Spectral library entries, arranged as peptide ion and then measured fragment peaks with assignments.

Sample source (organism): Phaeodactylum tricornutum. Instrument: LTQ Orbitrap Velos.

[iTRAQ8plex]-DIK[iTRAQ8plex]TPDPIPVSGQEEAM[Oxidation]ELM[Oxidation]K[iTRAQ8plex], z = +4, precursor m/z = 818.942
102.055=5 imm E
138.055=6
141.094=5
147.110=5
186.088=4 internal GQ
197.129=6 internal PV
201.183=5
203.184=8
219.080=4 internal AM[Oxidation]
219.194=11
221.195=16
277.085=6 internal M[Oxidation]E
284.160=8 internal PVS
348.123=5 internal EAM[Oxidation]
358.207=4
402.163=4 internal SGQE
420.236=11 b1
451.314=22 y1
469.240=9 internal PVSGQ
483.312=7 b3++
494.256=5 y5++
524.829=4 b4-H2O++
531.203=4
533.837=10 b4++
534.356=9 y2-CH4SO
598.282=9 internal PVSGQE
598.350=32 y2
639.376=10
639.876=72 b6++
647.437=7 y3-CH4SO
688.402=11 b7++
696.058=7
711.435=16 y3
727.323=6
730.946=17
744.447=11
744.945=100 b8++
769.908=10
776.479=7 y4-CH4SO
793.467=5 b9++
796.775=4
798.363=6
803.197=4
829.006=6
840.479=14 y4
843.004=29 b10++
877.512=4 b11-H2O++
886.523=9 b11++
923.517=5 y5-CH4SO
979.060=12 b13++
987.513=10 y5
994.549=5 y6-CH4SO
1043.585=8 b14++
1058.545=6 y6
1108.104=7 b15++
1143.626=7 b16++
1187.600=4 y7
1278.744=16 b6
1488.886=12 b8
1816.064=4
1817.656=5
1859.720=4
1882.003=4
1963.158=4
Conf.: 0.99